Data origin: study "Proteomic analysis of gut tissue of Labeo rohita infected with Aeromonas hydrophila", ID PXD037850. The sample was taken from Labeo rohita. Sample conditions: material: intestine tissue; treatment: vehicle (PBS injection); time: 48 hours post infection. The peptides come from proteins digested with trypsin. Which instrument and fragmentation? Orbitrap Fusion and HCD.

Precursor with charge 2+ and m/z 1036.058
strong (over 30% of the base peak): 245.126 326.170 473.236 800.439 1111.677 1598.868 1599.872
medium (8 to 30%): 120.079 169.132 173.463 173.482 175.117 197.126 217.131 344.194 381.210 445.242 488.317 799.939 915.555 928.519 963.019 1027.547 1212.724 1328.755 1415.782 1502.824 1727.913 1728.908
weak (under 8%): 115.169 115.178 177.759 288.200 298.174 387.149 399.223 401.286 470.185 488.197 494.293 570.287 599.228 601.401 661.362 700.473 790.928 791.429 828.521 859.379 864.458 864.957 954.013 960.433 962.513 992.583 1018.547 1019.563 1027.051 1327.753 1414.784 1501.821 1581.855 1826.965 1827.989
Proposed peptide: FPVEPSSDTPVSQVLSLIR
Assignment confidence: confident
Modifications: none
Chemical formula: C93H151N23O30
Calculated mass: 2070.0997 Da
Explained intensity: 87%
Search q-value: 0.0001
Neutral mass: 2070.101 Da
Annotated peaks: 120.079 is immonium F | 169.132 is internal-PV-CO | 175.117 is y1 | 197.126 is internal-PV | 217.131 is a2 | 245.126 is b2 | 288.200 is y2 | 298.174 is internal-TPV | 326.170 is internal-PVE | 344.194 is b3 | 387.149 is internal-PSSD | 401.286 is y3 | 445.242 is a4 | 473.236 is b4 | 488.197 is internal-PSSDT | 488.317 is y4 | 570.287 is b5 | 601.401 is y5 | 700.473 is y6 | 790.928 is y15-H2O++ | 791.429 is y15-NH3++ | 799.939 is y15++ | 800.439 is y15++ isotope | 828.521 is y7 | 859.379 is b8 | 864.458 is y16++ | 864.957 is y16++ isotope | 915.555 is y8 | 954.013 is y18-NH3++ | 960.433 is b9 | 962.513 is y18++ | 1027.051 is prec-H2O++ | 1027.547 is prec-NH3++ | 1111.677 is y10 | 1212.724 is y11 | 1327.753 is y12 | 1328.755 is y12 isotope | 1414.784 is y13 | 1415.782 is y13 isotope | 1501.821 is y14 | 1502.824 is y14 isotope | 1581.855 is y15-NH3 | 1598.868 is y15 | 1599.872 is y15 isotope | 1727.913 is y16 | 1728.908 is y16 isotope | 1826.965 is y17